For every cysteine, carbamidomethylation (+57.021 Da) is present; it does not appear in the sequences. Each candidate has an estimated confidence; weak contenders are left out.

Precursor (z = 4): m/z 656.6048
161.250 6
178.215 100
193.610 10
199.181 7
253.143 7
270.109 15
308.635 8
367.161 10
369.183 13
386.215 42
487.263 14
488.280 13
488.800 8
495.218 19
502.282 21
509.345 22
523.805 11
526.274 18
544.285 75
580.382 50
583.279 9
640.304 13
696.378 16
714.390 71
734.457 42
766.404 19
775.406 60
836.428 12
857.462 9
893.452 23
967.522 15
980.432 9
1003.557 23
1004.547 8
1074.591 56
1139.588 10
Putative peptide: KGPLIAPGPDGAPAK(+114.04)GDGPVGLGTPGGR 0.90
Formula: C114H187N35O36
Theoretical neutral mass: 2622.3878 Da
Explained intensity: 70%
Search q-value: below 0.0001
Species: Homo sapiens
Fragment annotation: 193.61 y4++ | 270.11 internal GPD | 367.16 internal PGPD | 386.22 y4 | 487.26 y5 | 495.22 internal PGPDGA | 502.28 b11++ | 509.35 b5 | 526.27 y6-H2O | 544.29 y6 | 580.38 b6 | 640.30 internal PAK(+114.04)GDG | 696.38 y8-H2O | 714.39 y8 | 734.46 b8 | 766.40 y16-H2O++ | 775.41 y16++ | 1003.56 b11 | 1074.59 b12 | 1139.59 y13

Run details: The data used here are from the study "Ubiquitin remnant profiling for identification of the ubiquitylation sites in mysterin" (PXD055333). Sample from Homo sapiens. Sample conditions: strain: HEK293T; material: cells; genotype: mysterin ATPase mutant (K2426A/K2775A) overexpression; extract: K-ε-GG ubiquitin remnant peptide enrichment. Cleaved with trypsin. Instrument: Orbitrap Fusion Lumos; fragmentation: HCD.